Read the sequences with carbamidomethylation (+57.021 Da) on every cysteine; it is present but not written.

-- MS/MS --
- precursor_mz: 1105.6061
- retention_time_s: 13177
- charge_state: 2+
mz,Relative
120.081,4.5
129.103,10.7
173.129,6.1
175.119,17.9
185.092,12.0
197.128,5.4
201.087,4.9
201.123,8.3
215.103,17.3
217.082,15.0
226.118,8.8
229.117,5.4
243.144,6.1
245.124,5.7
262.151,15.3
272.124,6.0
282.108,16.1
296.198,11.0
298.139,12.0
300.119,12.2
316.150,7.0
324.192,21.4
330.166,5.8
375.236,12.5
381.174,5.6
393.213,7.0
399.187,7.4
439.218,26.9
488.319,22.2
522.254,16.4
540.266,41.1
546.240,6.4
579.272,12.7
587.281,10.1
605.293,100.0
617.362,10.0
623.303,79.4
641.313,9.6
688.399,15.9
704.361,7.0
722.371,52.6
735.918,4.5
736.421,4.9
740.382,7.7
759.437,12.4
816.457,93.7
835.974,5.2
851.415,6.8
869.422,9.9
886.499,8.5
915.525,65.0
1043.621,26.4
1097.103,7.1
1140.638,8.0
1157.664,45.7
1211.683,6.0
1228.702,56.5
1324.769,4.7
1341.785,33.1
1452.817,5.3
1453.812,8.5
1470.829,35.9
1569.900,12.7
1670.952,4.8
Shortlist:
1. [Gln->pyro-Glu]-QLVDTTVELANKVGAAEIISR [99%]
PTMs: cyclisation to pyroglutamate on the N-terminus | Molecular formula: C96H164N26O33 | Theoretical neutral mass: 2209.1954 Da | Precursor error: +1.0 ppm | Cleavages seen: 18 of 20 | Protein: Splicing factor 3B subunit 1 (SF3B1, O75533) | Position in protein: 832-852 | Taxon: Homo sapiens | Precursor neutral mass: 2209.198 Da | Order taken from the database: Q1-V3
Identified fragments:
- internal-TV-CO, 173.129
- y_1, 175.119
- a_2, 197.128
- internal-AE, 201.087
- internal-TV, 201.123
- internal-VD, 215.103
- internal-DT, 217.082
- internal-VE, 229.117
- internal-NK, 243.144
- y_2-NH3, 245.124
- y_2, 262.151
- internal-AAE, 272.124
- a_3, 296.198
- internal-VDT-H2O, 298.139
- internal-VDT, 316.150
- b_3, 324.192
- internal-TVE, 330.166
- y_3, 375.236
- b_4, 439.218
- y_4, 488.319
- b_5-H2O, 522.254
- b_5, 540.266
- y_5, 617.362
- b_6-H2O, 623.303
- b_6, 641.313
- y_6, 688.399
- b_7-H2O, 722.371
- y_14^2+, 735.918
- y_14^2+ isotope, 736.421
- b_7, 740.382
- y_7, 759.437
- y_8, 816.457
- y_16^2+, 835.974
- b_8-H2O, 851.415
- b_8, 869.422
- y_17^2+, 886.499
- y_9, 915.525
- y_10, 1043.621
- y_11-NH3, 1140.638
- y_11, 1157.664
- y_12-NH3, 1211.683
- y_12, 1228.702
- y_13-NH3, 1324.769
- y_13, 1341.785
- y_14-H2O, 1452.817
- y_14-NH3, 1453.812
- y_14, 1470.829
- y_15, 1569.900
- y_16, 1670.952

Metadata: Sample origin: Homo sapiens. Sample conditions: material: peripheral blood mononuclear cells; treatment: inflammatory stimulation; extract: nuclear proteins; method: Q Exactive LC-MS/MS. Digestion: trypsin. MS/MS fragmentation: HCD.